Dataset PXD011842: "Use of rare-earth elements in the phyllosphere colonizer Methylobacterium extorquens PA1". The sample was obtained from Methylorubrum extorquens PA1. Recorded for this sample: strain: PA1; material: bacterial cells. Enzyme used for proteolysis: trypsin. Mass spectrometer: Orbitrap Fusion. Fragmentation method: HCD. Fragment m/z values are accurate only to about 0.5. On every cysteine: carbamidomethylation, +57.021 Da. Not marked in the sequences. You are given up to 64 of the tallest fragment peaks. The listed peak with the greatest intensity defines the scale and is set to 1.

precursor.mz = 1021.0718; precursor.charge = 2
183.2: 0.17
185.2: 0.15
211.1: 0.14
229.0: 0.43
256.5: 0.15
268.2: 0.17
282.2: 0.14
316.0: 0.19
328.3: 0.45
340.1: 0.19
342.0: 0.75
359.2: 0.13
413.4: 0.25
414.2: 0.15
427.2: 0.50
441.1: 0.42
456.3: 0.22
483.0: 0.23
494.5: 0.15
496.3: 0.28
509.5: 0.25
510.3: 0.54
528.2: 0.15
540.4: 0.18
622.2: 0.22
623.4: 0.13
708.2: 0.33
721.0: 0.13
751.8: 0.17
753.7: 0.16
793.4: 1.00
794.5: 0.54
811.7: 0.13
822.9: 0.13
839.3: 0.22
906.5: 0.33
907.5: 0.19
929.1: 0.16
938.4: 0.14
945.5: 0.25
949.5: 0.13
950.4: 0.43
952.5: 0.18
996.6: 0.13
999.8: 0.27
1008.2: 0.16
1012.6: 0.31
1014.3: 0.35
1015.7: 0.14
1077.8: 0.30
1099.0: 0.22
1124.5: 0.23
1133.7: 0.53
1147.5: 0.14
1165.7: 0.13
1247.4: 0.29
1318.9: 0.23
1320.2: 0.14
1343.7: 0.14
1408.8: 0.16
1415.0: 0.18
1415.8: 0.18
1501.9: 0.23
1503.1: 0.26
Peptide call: IDIVVSPAIGGIIPGYETAR [90%]
Precursor mass error: +1.7 ppm; Bonds covered: 8 of 19; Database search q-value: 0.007; From protein: Orotate phosphoribosyltransferase (pyrE, A9VYY9); Observed mass: 2040.129 Da; Stretches of unproven order: I1-D2, P7-I9, G10-I12, P14-R20
Explained peaks: 211.1: b2-H2O, 229.0: b2, 342.0: b3, 413.4: a4, 441.1: b4, 540.4: b5, 622.2: y5-NH3, 708.2: y14++, 793.4: y7, 794.5: y7 isotope, 906.5: y8, 907.5: y8 isotope, 1133.7: y11, 1415.0: y14, 1415.8: y14 isotope, 1501.9: y15, 1503.1: y15 isotope